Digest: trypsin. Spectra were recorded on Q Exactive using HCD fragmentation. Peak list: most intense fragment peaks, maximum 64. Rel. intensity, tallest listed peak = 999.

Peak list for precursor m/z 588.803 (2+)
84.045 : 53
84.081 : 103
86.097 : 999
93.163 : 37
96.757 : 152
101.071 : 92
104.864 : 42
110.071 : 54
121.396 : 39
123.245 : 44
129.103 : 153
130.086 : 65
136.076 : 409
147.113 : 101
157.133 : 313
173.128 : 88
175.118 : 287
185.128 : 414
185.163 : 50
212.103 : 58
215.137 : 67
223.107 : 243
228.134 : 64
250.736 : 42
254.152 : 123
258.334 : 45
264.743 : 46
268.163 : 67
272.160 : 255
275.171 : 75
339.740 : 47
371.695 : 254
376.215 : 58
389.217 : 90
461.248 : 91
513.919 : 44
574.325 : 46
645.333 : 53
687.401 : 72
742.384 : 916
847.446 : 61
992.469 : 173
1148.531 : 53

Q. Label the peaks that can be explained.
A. 84.045 imm. E-H2O, 86.097 imm. L/I, 136.076 imm. Y, 157.133 a2, 175.118 y1, 185.128 b2, 212.103 int. PN, 228.134 int. NL, 254.152 b3-H2O, 272.160 b3, 371.695 y6++, 645.333 y5, 742.384 y6, 992.469 y8

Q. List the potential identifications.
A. LASYPNENLR, confident, 98%

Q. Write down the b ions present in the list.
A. b2 and b3.

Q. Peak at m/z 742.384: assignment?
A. m/z 742.384 is identified as y6, representing the last 6 residues (PNENLR), charge 1+.

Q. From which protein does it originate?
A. von Willebrand factor A domain-containing protein 8 (TRIADDRAFT_52086, B3RLQ7, Trichoplax adhaerens), residues 650 to 659.

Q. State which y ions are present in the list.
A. y1, y5, y6 and y8.